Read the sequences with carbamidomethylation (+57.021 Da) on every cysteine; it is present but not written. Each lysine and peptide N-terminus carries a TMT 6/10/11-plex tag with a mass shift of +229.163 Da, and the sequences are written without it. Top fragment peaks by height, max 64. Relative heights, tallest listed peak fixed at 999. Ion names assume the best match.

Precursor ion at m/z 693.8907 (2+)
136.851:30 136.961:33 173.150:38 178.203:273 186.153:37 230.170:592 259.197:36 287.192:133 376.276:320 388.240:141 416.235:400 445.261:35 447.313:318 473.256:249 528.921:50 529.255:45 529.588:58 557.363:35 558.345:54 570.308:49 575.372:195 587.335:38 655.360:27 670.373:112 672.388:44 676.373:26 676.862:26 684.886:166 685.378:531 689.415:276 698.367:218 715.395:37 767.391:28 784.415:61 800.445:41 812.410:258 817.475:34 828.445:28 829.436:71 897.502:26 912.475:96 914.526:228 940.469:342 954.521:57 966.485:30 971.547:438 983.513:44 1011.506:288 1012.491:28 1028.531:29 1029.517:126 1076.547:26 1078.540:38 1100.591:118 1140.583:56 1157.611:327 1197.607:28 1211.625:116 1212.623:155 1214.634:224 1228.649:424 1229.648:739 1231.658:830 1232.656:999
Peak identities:
230.17  tag ion
259.20  a1
287.19  b1
376.28  y1
388.24  a2
416.24  b2
445.26  a3
447.31  y2
473.26  b3
557.36  y3-H2O
558.35  y3-NH3
570.31  b4
575.37  y3
670.37  a5
672.39  y4-NH3
684.89  parent-H2O^2+
685.38  parent-NH3^2+
689.42  y4
698.37  b5
784.42  a6
800.45  y5-NH3
812.41  b6
817.48  y5
897.50  y6-NH3
912.48  a7
914.53  y6
940.47  b7
954.52  y7-NH3
971.55  y7
983.51  a8
1011.51  b8
1100.59  y8
Rank 1: GEGPQNQAK
Estimated confidence: very high, 99%
Also possible: none
Calculated monoisotopic mass: 1385.7669 Da; Precursor error: -0.0 ppm; Bonds covered: 8 of 8; Protein match: Ribosome-binding protein 1 (Rrbp1, Q99PL5); Position in protein: 663-671; Neutral mass: 1385.767 Da

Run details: This sample is of Mus musculus origin. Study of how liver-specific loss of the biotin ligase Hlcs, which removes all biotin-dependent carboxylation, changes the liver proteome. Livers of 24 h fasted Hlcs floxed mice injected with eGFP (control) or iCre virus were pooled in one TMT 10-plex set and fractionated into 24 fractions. Sample conditions: run type: fraction series; material: liver; genotype: Hlcs floxed; time: 24 h fasted; tmt mix: eGFP-injected control and iCre-injected Hlcs liver knockout; fraction: 20. The enzyme used for digestion was trypsin. Spectra were recorded on Orbitrap Fusion Lumos using HCD fragmentation.